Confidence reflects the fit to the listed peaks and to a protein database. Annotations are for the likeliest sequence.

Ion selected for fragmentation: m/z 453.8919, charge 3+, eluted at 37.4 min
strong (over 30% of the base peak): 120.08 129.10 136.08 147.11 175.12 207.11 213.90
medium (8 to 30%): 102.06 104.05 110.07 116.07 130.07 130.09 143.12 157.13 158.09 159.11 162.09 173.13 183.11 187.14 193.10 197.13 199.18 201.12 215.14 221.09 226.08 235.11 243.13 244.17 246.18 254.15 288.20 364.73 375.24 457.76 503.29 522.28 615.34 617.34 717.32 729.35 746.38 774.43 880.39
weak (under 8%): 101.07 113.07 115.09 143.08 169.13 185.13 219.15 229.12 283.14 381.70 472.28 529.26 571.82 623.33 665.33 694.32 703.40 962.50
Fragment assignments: 147.11 -> y1 +K, 246.18 -> y2 +V, 703.40 -> y6, 774.43 -> y7 +A, 962.50 -> y9 +GM, 235.11 -> b2 +SF, 129.10 -> y1-H2O, 130.09 -> y1-NH3, 207.11 -> a2, 104.05 -> imm M, 120.08 -> imm F, 136.08 -> imm Y
Peptide: SFYGMADKVDVK
Certainty: 0.99
Formula: C61H94N14O19S | Theoretical neutral mass: 1358.6540 Da | Mass error: -0.1 ppm | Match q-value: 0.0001 | Source protein: Alpha-1,6-mannosyl-glycoprotein 2-beta-N-acetylglucosaminyltransferase (MGAT2, Q10469) | Protein positions: 299-310

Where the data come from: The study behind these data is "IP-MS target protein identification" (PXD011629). Experimental condition: material: SDS-PAGE gel band of immunoprecipitate; treatment: immunoprecipitation with monoclonal antibody; extract: antibody pull-down, in-gel digest. Proteolysis: trypsin. The fragments were produced by HCD.